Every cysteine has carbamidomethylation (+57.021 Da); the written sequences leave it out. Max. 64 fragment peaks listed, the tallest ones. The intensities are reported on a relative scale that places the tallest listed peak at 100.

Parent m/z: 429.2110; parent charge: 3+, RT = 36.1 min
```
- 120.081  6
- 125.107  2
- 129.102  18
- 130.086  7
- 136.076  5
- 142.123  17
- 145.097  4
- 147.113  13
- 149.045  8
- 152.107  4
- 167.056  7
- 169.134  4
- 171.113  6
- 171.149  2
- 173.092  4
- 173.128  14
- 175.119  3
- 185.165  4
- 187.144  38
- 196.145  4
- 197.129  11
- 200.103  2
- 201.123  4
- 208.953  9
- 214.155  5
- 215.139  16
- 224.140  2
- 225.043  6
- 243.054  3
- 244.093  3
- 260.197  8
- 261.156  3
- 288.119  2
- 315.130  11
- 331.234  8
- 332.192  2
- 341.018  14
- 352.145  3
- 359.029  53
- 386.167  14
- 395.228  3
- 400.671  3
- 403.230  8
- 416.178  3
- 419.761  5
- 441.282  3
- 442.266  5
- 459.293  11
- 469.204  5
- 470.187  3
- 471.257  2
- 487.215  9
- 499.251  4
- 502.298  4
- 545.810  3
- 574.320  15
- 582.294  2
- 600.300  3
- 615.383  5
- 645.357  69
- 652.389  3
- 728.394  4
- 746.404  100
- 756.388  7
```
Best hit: SLVVSPHEDM(+15.99)R, 50%
Precursor neutral mass: 1284.611 Da
Interpreted peaks:
```
- 120.081  6 <?>
- 125.107  2 <?>
- 129.102  18 <?>
- 130.086  7 <?>
- 136.076  5 <?>
- 142.123  17 <?>
- 145.097  4 <?>
- 147.113  13 <?>
- 149.045  8 <?>
- 152.107  4 <?>
- 167.056  7 <?>
- 169.134  4 <?>
- 171.113  6 <?>
- 171.149  2 <?>
- 173.092  4 <?>
- 173.128  14 <a2>
- 175.119  3 <y1>
- 185.165  4 <?>
- 187.144  38 <?>
- 196.145  4 <?>
- 197.129  11 <?>
- 200.103  2 <?>
- 201.123  4 <b2>
- 208.953  9 <?>
- 214.155  5 <?>
- 215.139  16 <?>
- 224.140  2 <?>
- 225.043  6 <?>
- 243.054  3 <?>
- 244.093  3 <?>
- 260.197  8 <?>
- 261.156  3 <?>
- 288.119  2 <?>
- 315.130  11 <?>
- 331.234  8 <?>
- 332.192  2 <?>
- 341.018  14 <?>
- 352.145  3 <y5^2+>
- 359.029  53 <?>
- 386.167  14 <?>
- 395.228  3 <?>
- 400.671  3 <y6^2+>
- 403.230  8 <?>
- 416.178  3 <?>
- 419.761  5 <?>
- 441.282  3 <?>
- 442.266  5 <?>
- 459.293  11 <?>
- 469.204  5 <?>
- 470.187  3 <?>
- 471.257  2 <?>
- 487.215  9 <?>
- 499.251  4 <?>
- 502.298  4 <?>
- 545.810  3 <?>
- 574.320  15 <?>
- 582.294  2 <?>
- 600.300  3 <?>
- 615.383  5 <?>
- 645.357  69 <?>
- 652.389  3 <?>
- 728.394  4 <?>
- 746.404  100 <?>
- 756.388  7 <?>
```

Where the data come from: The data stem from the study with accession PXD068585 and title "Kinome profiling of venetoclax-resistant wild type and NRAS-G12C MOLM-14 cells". The analysed material came from Homo sapiens. Cell lysates (1 mg protein) enriched on multiplexed kinase inhibitor beads, eluted, reduced/alkylated, trypsin digested, C18 desalted; 120-min C18 nanoLC gradient, Orbitrap DDA (HCD, 20 dependent scans). The sample: strain: MOLM-14; material: cells; genotype: NRAS G12C; extract: multiplexed kinase inhibitor bead enrichment. Digestion: trypsin. The measurements used Q Exactive HF as the mass spectrometer and HCD for fragmentation.